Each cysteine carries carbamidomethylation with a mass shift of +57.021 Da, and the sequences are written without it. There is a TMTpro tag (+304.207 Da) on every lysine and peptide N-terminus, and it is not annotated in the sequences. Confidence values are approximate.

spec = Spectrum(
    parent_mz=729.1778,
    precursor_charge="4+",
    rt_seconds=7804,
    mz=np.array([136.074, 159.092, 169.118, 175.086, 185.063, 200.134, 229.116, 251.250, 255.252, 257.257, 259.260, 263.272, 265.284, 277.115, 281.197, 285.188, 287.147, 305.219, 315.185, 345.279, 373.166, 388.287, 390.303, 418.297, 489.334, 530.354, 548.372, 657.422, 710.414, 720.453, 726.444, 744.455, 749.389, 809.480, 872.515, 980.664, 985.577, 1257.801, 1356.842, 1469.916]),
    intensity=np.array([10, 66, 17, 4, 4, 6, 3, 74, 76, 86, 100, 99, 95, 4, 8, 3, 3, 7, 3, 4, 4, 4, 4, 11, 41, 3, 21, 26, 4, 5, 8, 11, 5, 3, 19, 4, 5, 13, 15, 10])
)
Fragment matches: 548.372 is y2+ +PK, 980.664 is y3+ +K, 1356.842 is y6+ +VYN, 1469.916 is y7+ +I, 418.297 is b1+ +I, 489.334 is b2+ +A, 657.422 is b4+ +PA, 744.455 is b5+ +S, 872.515 is b6+ +Q, 726.444 is b5-H2O+, 390.303 is a1+, 710.414 is internal YNK, 809.480 is internal VYNK, 136.074 is Imm-Y, 159.092 is Imm-W
Shortlist:
  IAPASQIDSAWIVYNKPK (99%)
Elemental formula: C117[13C]21H220N26[15N]6O35
Calculated monoisotopic mass: 2912.6945 Da
Error: -4.3 ppm
Observed mass: 2912.682 Da
Order taken from the database: P3-A4, I7-W11, V13-N15, P17-K18

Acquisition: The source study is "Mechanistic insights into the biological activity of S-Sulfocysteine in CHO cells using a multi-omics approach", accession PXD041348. Derived from Cricetulus griseus. Recorded for this sample: run type: fraction series; strain: CHO-K1 GS; material: cells; extract: tryptic peptides, high pH reversed-phase fraction; fraction: fraction 4. Digested with trypsin. Run on timsTOF Pro.